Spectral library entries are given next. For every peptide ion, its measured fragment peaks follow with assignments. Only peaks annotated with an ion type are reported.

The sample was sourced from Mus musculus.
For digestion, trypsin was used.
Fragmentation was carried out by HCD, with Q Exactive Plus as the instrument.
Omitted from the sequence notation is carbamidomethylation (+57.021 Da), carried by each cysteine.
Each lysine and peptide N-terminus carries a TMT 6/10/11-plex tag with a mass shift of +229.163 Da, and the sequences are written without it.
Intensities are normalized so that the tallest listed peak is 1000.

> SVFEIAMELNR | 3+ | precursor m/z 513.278
[102.055, 127] [Imm-E],
[104.053, 102] [Imm-M],
[112.087, 17] [Imm-R-NH3],
[120.081, 276] [Imm-F],
[157.133, 33] [int(IA-CO)],
[158.092, 53] [y1-NH3],
[175.089, 112] [int(AM-CO)],
[175.118, 220] [y1],
[185.128, 25] [int(IA)],
[203.084, 70] [int(AM)],
[215.138, 47] [int(EI-CO)],
[225.123, 14] [int(EI-H2O)],
[228.133, 26] [int(LN)],
[230.169, 98] [whole tag],
[233.095, 47] [int(ME-CO)],
[243.133, 22] [int(EI)],
[261.089, 100] [int(ME)],
[272.134, 132] [y2-NH3],
[277.118, 17] [int(FE)],
[289.161, 66] [y2],
[289.206, 25] [a1],
[317.201, 156] [b1],
[331.667, 14] [y5++],
[332.126, 52] [int(AME)],
[374.173, 16] [int(MEL)],
[385.218, 56] [y3-NH3],
[388.274, 115] [a2],
[398.258, 31] [b2-H2O],
[402.245, 258] [y3],
[416.269, 436] [b2],
[531.287, 317] [y4],
[535.342, 76] [a3],
[563.337, 415] [b3],
[645.302, 25] [y5-NH3],
[662.327, 354] [y5],
[664.384, 197] [a4],
[692.379, 1000] [b4],
[716.338, 14] [y6-NH3],
[733.363, 328] [y6],
[777.468, 33] [a5],
[805.463, 129] [b5],
[846.445, 47] [y7],
[876.499, 61] [b6]
Match confidence: almost certain

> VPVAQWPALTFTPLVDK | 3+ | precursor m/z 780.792
[101.071, 40] [Imm-Q],
[120.081, 299] [Imm-F],
[141.102, 178] [int(PA-CO)],
[159.091, 1000] [Imm-W],
[169.097, 426] [int(PA)],
[169.133, 92] [int(PV-CO)],
[183.149, 237] [int(PL-CO)],
[197.128, 113] [int(PV)],
[200.102, 49] [int(AQ)],
[211.143, 199] [int(PL)],
[215.138, 54] [int(LT)],
[221.128, 97] [int(TF-CO)],
[230.169, 665] [whole tag],
[249.122, 105] [int(TF)],
[268.165, 70] [int(PVA)],
[282.180, 148] [int(PAL)],
[301.243, 147] [a1],
[329.237, 470] [b1],
[350.170, 32] [int(TFT)],
[355.175, 101] [int(WPA)],
[376.274, 703] [y1],
[383.227, 67] [int(PALT)],
[396.223, 93] [int(PVAQ)],
[400.756, 109] [y5++],
[491.301, 363] [y2],
[497.364, 34] [a3],
[525.358, 210] [b3],
[568.399, 33] [a4],
[582.301, 52] [int(PVAQW)],
[590.369, 345] [y3],
[596.395, 245] [b4],
[696.458, 95] [a5],
[703.453, 110] [y4],
[724.453, 967] [b5],
[800.505, 730] [y5],
[882.534, 103] [a6],
[901.552, 159] [y6],
[910.531, 502] [b6],
[1048.622, 56] [y7],
[1078.622, 74] [b8],
[1149.667, 64] [y8]
Match confidence: almost certain

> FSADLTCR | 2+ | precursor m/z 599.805
[112.087, 48] [Imm-R-NH3],
[120.081, 158] [Imm-F],
[133.043, 78] [Imm-C(cam)],
[158.092, 117] [y1-NH3],
[175.119, 455] [y1],
[230.169, 1000] [whole tag],
[318.122, 113] [y2-NH3],
[349.243, 68] [a1],
[377.238, 89] [b1],
[419.169, 48] [y3-NH3],
[535.306, 55] [b3],
[549.280, 243] [y4],
[650.332, 391] [b4],
[763.413, 80] [b5],
[822.373, 53] [y7]
Match confidence: almost certain